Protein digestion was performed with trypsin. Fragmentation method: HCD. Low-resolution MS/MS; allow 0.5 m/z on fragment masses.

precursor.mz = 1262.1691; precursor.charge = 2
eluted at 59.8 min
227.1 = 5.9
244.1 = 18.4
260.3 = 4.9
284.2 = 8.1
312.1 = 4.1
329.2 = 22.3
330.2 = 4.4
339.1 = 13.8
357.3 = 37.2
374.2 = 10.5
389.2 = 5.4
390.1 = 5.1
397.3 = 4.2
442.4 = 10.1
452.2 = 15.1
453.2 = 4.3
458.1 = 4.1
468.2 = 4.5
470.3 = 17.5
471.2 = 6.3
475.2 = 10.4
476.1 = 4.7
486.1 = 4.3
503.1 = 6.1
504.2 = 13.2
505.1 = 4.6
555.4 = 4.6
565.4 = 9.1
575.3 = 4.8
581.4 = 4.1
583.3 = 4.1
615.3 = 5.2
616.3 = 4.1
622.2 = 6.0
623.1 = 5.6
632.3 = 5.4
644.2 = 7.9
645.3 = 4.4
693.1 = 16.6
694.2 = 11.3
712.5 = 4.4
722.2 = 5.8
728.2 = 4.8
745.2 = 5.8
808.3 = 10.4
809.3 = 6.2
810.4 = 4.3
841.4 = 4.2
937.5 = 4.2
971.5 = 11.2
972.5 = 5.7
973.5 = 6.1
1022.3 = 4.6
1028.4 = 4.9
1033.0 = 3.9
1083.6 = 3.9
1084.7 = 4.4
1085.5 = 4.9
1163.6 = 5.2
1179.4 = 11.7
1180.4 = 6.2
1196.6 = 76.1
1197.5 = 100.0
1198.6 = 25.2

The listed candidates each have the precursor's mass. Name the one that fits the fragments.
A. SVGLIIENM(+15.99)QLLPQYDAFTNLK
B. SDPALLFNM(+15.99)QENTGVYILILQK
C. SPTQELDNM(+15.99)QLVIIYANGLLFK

Answer: A

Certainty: high, 99%
Ions assigned: 244.1 (b3), 260.3 (y2), 329.2 (a4), 339.1 (b4-H2O), 357.3 (b4), 374.2 (y3), 442.4 (a5), 452.2 (b5-H2O), 470.3 (b5), 471.2 (b5 isotope), 475.2 (y4), 555.4 (a6), 565.4 (b6-H2O), 583.3 (b6), 622.2 (y5), 712.5 (b7), 808.3 (y7), 809.3 (y7 isotope), 971.5 (y8), 972.5 (y8 isotope), 973.5 (b9), 1083.6 (b10-H2O), 1196.6 (y10), 1197.5 (b11-NH3), 1198.6 (b11-NH3 isotope)